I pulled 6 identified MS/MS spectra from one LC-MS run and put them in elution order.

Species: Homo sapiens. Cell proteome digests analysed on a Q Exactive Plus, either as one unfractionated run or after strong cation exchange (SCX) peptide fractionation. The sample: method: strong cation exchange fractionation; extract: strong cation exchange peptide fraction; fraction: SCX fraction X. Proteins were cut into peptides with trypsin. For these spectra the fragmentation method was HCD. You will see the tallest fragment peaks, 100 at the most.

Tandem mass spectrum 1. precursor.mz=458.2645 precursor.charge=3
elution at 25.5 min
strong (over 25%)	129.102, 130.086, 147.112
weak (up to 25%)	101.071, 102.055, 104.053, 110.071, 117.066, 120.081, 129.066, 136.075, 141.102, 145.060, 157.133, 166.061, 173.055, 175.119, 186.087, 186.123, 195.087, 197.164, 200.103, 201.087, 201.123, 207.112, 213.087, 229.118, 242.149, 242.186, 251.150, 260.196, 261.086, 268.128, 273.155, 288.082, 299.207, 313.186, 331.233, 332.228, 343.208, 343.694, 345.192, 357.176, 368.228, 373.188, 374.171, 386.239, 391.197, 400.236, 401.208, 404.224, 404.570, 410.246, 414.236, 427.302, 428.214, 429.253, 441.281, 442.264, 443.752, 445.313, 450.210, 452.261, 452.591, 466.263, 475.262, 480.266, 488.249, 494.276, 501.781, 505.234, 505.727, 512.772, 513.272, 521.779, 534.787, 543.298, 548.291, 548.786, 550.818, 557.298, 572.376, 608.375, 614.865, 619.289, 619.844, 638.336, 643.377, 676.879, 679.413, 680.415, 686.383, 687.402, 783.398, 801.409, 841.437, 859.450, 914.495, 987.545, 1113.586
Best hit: SGKLKGDDLQAIK
P(correct): 99%
Calculated mass: 1371.7722 Da
Stretches of unproven order: G6-D7
Peak labels: 101.07 -> immonium Q; 117.07 -> a2; 129.10 -> y1-H2O; 130.09 -> y1-NH3; 145.06 -> b2; 147.11 -> y1; 173.06 -> internal GD; 186.12 -> internal GK; 200.10 -> internal QA; 201.12 -> internal DL-CO; 229.12 -> internal DL; 242.15 -> internal LQ; 242.19 -> y2-H2O; 260.20 -> y2; 273.16 -> b3; 288.08 -> internal GDD; 299.21 -> internal GKL; 313.19 -> internal LQA; 331.23 -> y3; 343.69 -> b7++; 357.18 -> internal DLQ; 368.23 -> b4-H2O; 386.24 -> b4; 401.21 -> b8++; 410.25 -> y11+++; 414.24 -> internal LKGD; 427.30 -> internal GKLK; 428.21 -> internal DLQA; 429.25 -> y12+++; 441.28 -> y4-H2O; 442.26 -> y4-NH3; 452.26 -> p-H2O+++; 452.59 -> p-NH3+++; 494.28 -> y9++; 512.77 -> b10-H2O++; 521.78 -> b10++; 548.29 -> b11-H2O++; 548.79 -> b11-NH3++; 550.82 -> y10++; 557.30 -> b11++; 572.38 -> y5; 614.87 -> y11++; 643.38 -> y12++; 686.38 -> b7; 687.40 -> y6; 783.40 -> b8-H2O; 801.41 -> b8; 841.44 -> y8-H2O; 859.45 -> y8; 914.50 -> b9; 987.55 -> y9; 1113.59 -> b11
Apparently also in the isolation window: KFDPMGQQTC[Carbamidomethyl]SAHPAR, 4+, precursor 458.46. Ions: 175.12 -> y1; 343.21 -> y3; 391.20 -> b3; 480.27 -> y4; 488.25 -> b4; 619.29 -> b5; 638.34 -> y6

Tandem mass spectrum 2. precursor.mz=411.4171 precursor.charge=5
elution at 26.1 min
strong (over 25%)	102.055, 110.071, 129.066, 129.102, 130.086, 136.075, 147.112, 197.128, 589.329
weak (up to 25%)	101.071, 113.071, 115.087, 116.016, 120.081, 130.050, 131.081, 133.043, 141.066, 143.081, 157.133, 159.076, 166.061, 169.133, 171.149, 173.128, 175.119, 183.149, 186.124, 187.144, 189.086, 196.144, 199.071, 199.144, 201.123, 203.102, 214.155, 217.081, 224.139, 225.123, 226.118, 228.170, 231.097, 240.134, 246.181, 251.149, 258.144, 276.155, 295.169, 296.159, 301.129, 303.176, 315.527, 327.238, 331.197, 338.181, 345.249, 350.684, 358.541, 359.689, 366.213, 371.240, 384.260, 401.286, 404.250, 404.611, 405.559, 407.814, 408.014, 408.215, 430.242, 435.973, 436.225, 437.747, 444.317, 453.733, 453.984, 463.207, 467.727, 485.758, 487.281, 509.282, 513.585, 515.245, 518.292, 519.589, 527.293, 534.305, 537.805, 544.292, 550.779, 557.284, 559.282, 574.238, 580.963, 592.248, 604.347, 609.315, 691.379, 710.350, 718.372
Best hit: QIAAIHKDLEDTEANKEK
P(correct): 99%
Calculated mass: 2052.0487 Da
Stretches of unproven order: Q1-A3, K7-E10, D11-T12
Peak labels: 101.07 -> a1; 102.06 -> immonium E; 110.07 -> immonium H; 129.10 -> y1-H2O; 130.09 -> y1-NH3; 147.11 -> y1; 214.16 -> a2; 224.14 -> b2-H2O; 225.12 -> b2-NH3; 258.14 -> y2-H2O; 276.16 -> y2; 295.17 -> y5++; 296.16 -> b3-NH3; 350.68 -> y6-H2O++; 359.69 -> y6++; 366.21 -> b4-H2O; 404.25 -> y3; 407.81 -> p-H2O^5; 408.01 -> p-NH3^5; 408.22 -> p-NH3^5 M+1; 430.24 -> b8-H2O++; 467.73 -> y8++; 487.28 -> b9-NH3++; 518.29 -> y4; 519.59 -> y13+++; 557.28 -> y14+++; 580.96 -> y15+++; 589.33 -> y5; 609.32 -> b11-NH3++; 710.35 -> y12++; 718.37 -> y6
Apparently also in the isolation window: KVVGC[Carbamidomethyl]SC[Carbamidomethyl]VVVK, 3+, precursor 412.23. Ions: 228.17 -> b2; 246.18 -> y2; 327.24 -> b3; 345.25 -> y3; 384.26 -> b4; 444.32 -> y4; 544.29 -> b5; 604.35 -> y5; 691.38 -> y6

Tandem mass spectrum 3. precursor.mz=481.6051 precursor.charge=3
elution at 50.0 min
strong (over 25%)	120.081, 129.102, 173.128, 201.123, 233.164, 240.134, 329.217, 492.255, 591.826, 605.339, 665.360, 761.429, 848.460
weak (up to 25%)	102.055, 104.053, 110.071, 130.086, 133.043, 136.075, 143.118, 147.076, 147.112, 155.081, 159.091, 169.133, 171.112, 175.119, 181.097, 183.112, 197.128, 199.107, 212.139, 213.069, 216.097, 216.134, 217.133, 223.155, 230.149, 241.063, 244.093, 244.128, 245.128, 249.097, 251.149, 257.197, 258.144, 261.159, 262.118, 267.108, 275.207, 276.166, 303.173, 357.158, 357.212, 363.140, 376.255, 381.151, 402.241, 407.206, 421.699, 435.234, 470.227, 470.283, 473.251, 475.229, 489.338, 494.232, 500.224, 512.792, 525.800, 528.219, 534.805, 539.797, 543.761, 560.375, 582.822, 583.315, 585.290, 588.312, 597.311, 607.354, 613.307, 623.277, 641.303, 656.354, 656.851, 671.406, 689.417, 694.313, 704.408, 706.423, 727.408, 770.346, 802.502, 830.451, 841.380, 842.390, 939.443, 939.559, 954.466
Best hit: LFNEHIEALTKK
P(correct): 99%
Calculated mass: 1441.7929 Da
Stretches of unproven order: none
Peak labels: 102.06 -> immonium E; 110.07 -> immonium H; 120.08 -> immonium F; 129.10 -> y1-H2O; 130.09 -> y1-NH3; 147.11 -> y1; 233.16 -> a2; 257.20 -> y2-H2O; 261.16 -> b2; 275.21 -> y2; 363.14 -> internal NEH-H2O; 376.26 -> y3; 381.15 -> internal NEH; 470.28 -> y8++; 489.34 -> y4; 494.23 -> internal NEHI; 525.80 -> y9-H2O++; 528.22 -> internal FNEH; 534.81 -> y9++; 560.38 -> y5; 582.82 -> y10-H2O++; 583.32 -> y10-NH3++; 591.83 -> y10++; 613.31 -> a5; 641.30 -> b5; 656.35 -> y11-H2O++; 656.85 -> y11-NH3++; 665.36 -> y11++; 671.41 -> y6-H2O; 689.42 -> y6; 802.50 -> y7; 939.56 -> y8; 954.47 -> b8
Apparently also in the isolation window: ISGVIGPYR, 2+, precursor 481.28. Ions: 175.12 -> y1; 201.12 -> b2; 258.14 -> b3; 357.21 -> b4; 435.23 -> y3; 492.26 -> y4; 605.34 -> y5; 704.41 -> y6; 761.43 -> y7; 848.46 -> y8

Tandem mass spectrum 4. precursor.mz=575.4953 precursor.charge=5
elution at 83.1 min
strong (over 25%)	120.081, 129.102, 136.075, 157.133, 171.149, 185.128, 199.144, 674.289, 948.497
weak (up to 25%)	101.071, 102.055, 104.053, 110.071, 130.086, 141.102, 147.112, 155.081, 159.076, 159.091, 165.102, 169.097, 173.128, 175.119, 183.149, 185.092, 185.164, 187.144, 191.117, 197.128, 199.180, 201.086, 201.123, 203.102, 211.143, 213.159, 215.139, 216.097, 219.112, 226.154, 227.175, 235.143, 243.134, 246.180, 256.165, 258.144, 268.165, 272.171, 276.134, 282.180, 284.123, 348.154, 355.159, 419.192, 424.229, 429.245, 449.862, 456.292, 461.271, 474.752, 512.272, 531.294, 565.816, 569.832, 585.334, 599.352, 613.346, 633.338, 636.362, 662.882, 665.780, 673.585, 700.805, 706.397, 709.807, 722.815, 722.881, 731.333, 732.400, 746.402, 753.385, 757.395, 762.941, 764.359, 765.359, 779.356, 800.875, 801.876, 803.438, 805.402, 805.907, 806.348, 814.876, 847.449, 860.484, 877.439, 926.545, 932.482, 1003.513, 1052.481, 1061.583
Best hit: ALAPADLMEHHSGSQGPLLTTGDLGKEK
P(correct): 90%
Calculated mass: 2872.4389 Da
Stretches of unproven order: A1-L2, P4-G16, P17-L18, G22-L24, G25-E27
Peak labels: 101.07 -> immonium Q; 102.06 -> immonium E; 104.05 -> immonium M; 110.07 -> immonium H; 129.10 -> y1-H2O; 130.09 -> y1-NH3; 147.11 -> y1; 157.13 -> a2; 185.13 -> b2; 256.17 -> b3; 258.14 -> y2-H2O; 268.17 -> internal GPL; 282.18 -> internal LAP; 284.12 -> internal PAD; 355.16 -> internal APAD; 424.23 -> y8++; 461.27 -> y4; 474.75 -> y9++; 531.29 -> y10++; 636.36 -> y12++; 746.40 -> y7; 764.36 -> b15-H2O++; 801.88 -> b16++; 847.45 -> y8; 948.50 -> y9; 1061.58 -> y10

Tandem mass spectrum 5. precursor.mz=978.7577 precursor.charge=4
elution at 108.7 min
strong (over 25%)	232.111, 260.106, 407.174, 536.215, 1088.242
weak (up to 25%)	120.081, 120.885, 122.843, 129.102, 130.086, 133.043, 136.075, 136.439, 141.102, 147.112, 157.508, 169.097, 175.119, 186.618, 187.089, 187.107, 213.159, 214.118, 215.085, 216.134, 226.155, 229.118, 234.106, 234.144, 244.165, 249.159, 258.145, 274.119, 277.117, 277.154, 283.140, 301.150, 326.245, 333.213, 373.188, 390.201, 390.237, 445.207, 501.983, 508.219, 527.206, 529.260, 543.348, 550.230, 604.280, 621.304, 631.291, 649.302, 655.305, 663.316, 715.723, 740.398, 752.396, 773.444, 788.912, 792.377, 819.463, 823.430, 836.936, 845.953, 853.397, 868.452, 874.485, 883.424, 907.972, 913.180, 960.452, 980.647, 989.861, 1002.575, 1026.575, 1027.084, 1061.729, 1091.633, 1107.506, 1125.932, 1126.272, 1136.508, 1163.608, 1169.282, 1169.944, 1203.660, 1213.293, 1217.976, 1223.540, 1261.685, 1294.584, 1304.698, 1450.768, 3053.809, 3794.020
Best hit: C[Carbamidomethyl]VFELPAENDKPHDVEINKIISTTASKTETPIVSK as its M+1 isotope
P(correct): 90%
Calculated mass: 3910.0034 Da
Stretches of unproven order: C1-V2, P6-K11, P12-T23, T24-S26, E29-T30, P31-I32
Peak labels: 120.08 -> immonium F; 129.10 -> y1-H2O; 130.09 -> y1-NH3; 133.04 -> a1; 141.10 -> internal PA-CO; 147.11 -> y1; 169.10 -> internal PA; 187.11 -> internal VS; 213.16 -> internal IV; 216.13 -> y2-H2O; 226.16 -> internal KP; 229.12 -> internal VE; 232.11 -> a2; 234.14 -> y2; 260.11 -> b2; 277.12 -> internal FE; 333.21 -> y3; 390.20 -> internal FEL; 407.17 -> b3; 508.22 -> a4; 527.21 -> internal PAEND; 536.22 -> b4; 543.35 -> y5; 621.30 -> a5; 631.29 -> b5-H2O; 649.30 -> b5; 655.31 -> internal PAENDK; 773.44 -> y7; 874.49 -> y8; 1002.58 -> y9; 1088.24 -> y30+++; 1125.93 -> y31+++; 1126.27 -> y31+++ M+1; 1217.98 -> y33+++; 1261.69 -> y12; 1304.70 -> y24++

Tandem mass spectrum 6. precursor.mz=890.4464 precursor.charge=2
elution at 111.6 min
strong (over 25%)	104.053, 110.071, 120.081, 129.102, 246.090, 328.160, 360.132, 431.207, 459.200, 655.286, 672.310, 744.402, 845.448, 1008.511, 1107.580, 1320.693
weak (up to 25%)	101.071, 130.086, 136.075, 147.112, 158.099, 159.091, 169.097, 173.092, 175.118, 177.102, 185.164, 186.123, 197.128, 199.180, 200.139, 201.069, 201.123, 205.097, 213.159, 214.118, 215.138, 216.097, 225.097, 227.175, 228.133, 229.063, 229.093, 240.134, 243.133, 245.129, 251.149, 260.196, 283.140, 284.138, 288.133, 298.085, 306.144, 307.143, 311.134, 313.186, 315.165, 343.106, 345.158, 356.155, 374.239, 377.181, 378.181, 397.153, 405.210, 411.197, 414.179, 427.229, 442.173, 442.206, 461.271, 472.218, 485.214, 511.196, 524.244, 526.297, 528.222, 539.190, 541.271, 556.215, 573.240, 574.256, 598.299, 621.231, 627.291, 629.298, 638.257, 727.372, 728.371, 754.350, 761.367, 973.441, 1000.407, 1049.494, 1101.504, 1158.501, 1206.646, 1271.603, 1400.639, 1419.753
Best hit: MNNVNVVYTPWSNLK as its M+1 isotope
P(correct): 90%
Calculated mass: 1777.8821 Da
Stretches of unproven order: M1-N2, P10-W11
Peak labels: 104.05 -> immonium M; 129.10 -> y1-H2O; 130.09 -> y1-NH3; 136.08 -> immonium Y; 147.11 -> y1; 159.09 -> immonium W; 186.12 -> internal NV-CO; 200.14 -> internal NL-CO; 214.12 -> internal NV; 228.13 -> internal NL; 229.06 -> b2-NH3; 229.09 -> internal NN; 246.09 -> b2; 260.20 -> y2; 284.14 -> internal PW; 313.19 -> internal VNV; 315.17 -> internal SNL; 328.16 -> internal NNV; 343.11 -> b3-NH3; 360.13 -> b3; 374.24 -> y3; 427.23 -> internal NVNV; 431.21 -> a4; 442.17 -> b4-NH3; 442.21 -> internal NNVN; 459.20 -> b4; 461.27 -> y4; 472.22 -> internal TPWS; 485.21 -> internal PWSN; 556.22 -> b5-NH3; 573.24 -> b5; 598.30 -> internal PWSNL; 655.29 -> b6-NH3; 672.31 -> b6; 727.37 -> y6-NH3; 728.37 -> y6-NH3 M+1; 744.40 -> y6; 754.35 -> b7-NH3; 845.45 -> y7; 1008.51 -> y8; 1107.58 -> y9; 1206.65 -> y10; 1320.69 -> y11; 1419.75 -> y12